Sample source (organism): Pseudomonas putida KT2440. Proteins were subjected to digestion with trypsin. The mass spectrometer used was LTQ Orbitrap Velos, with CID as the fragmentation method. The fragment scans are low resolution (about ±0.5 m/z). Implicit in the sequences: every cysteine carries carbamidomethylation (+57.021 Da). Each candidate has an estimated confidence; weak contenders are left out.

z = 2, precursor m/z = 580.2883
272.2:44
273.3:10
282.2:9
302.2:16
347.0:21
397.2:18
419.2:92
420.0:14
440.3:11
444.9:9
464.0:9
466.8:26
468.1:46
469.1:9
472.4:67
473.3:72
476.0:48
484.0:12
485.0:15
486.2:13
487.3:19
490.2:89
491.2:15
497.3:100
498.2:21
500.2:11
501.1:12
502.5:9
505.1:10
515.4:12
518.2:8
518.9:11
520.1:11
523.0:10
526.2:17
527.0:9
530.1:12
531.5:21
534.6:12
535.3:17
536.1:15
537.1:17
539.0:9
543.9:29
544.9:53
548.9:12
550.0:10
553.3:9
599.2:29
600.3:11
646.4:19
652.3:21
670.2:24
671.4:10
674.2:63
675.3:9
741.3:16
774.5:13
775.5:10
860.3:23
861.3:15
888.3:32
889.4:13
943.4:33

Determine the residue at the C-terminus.
It is arginine (R).

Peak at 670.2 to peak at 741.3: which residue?
Gap of 71.1 observed, consistent with residue mass 71.0 for alanine (A).

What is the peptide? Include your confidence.
EAVDAIAAM[Oxidation]PR
Posterior probability: 99%

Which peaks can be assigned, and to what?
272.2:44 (y2 or a3)
273.3:10 (none)
282.2:9 (none)
302.2:16 (none)
347.0:21 (none)
397.2:18 (none)
419.2:92 (y3)
420.0:14 (none)
440.3:11 (none)
444.9:9 (none)
464.0:9 (none)
466.8:26 (none)
468.1:46 (b5-H2O)
469.1:9 (b5-H2O isotope)
472.4:67 (none)
473.3:72 (none)
476.0:48 (none)
484.0:12 (none)
485.0:15 (none)
486.2:13 (none)
487.3:19 (none)
490.2:89 (y4)
491.2:15 (y4 isotope)
497.3:100 (none)
498.2:21 (none)
500.2:11 (none)
501.1:12 (none)
502.5:9 (none)
505.1:10 (none)
515.4:12 (none)
518.2:8 (none)
518.9:11 (none)
520.1:11 (none)
523.0:10 (none)
526.2:17 (none)
527.0:9 (none)
530.1:12 (none)
531.5:21 (none)
534.6:12 (none)
535.3:17 (none)
536.1:15 (none)
537.1:17 (none)
539.0:9 (none)
543.9:29 (none)
544.9:53 (none)
548.9:12 (none)
550.0:10 (none)
553.3:9 (none)
599.2:29 (b6)
600.3:11 (b6 isotope)
646.4:19 (none)
652.3:21 (none)
670.2:24 (b7)
671.4:10 (b7 isotope)
674.2:63 (y6)
675.3:9 (y6 isotope)
741.3:16 (b8)
774.5:13 (none)
775.5:10 (none)
860.3:23 (y8)
861.3:15 (y8 isotope)
888.3:32 (b9)
889.4:13 (b9 isotope)
943.4:33 (none)

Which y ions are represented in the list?
y3, y4, y6 and y8.

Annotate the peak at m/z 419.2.
That peak, m/z 419.2, is y3: the last 3 residues (MPR), charge 1+.

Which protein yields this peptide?
Dihydroorotate dehydrogenase (quinone) (pyrD, Q88L40), residues 330 to 340.

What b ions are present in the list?
b6, b7, b8 and b9.